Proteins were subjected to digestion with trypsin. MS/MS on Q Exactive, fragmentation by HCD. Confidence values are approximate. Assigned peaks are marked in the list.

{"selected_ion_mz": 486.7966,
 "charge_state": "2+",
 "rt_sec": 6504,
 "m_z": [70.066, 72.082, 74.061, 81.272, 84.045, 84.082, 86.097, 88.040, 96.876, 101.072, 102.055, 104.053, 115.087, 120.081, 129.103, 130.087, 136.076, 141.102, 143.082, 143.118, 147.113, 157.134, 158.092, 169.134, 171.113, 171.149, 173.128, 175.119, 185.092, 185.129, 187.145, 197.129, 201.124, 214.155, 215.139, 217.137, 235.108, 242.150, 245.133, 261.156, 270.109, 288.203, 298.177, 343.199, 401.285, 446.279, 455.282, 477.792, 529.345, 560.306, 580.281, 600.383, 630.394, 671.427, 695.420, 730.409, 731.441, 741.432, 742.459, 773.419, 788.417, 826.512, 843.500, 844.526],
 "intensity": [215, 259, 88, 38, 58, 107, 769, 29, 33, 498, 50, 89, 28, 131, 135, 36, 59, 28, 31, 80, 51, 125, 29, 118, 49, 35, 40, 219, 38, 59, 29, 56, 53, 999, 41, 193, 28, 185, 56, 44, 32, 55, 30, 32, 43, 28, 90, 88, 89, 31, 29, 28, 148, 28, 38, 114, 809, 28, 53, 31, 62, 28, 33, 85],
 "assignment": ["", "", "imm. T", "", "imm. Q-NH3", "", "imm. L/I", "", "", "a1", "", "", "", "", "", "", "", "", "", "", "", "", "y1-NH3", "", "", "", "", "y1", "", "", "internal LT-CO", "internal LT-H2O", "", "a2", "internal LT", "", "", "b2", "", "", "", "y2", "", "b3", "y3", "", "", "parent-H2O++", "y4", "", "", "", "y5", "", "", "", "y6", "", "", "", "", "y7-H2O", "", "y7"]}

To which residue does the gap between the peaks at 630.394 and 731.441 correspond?
The distance between the peaks is 101.047, which fits the residue mass of threonine (T), 101.048.

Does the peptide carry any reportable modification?
Yes, this peptide carries carbamidomethylation on the N-terminus.

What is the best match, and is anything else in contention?
(+57.02)-ALTTQLIR (confidence 85%)

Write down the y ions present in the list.
y1, y2, y3, y4, y5, y6 and y7.

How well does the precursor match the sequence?
Theoretical m/z = 486.7955, thus error = +2.3 ppm.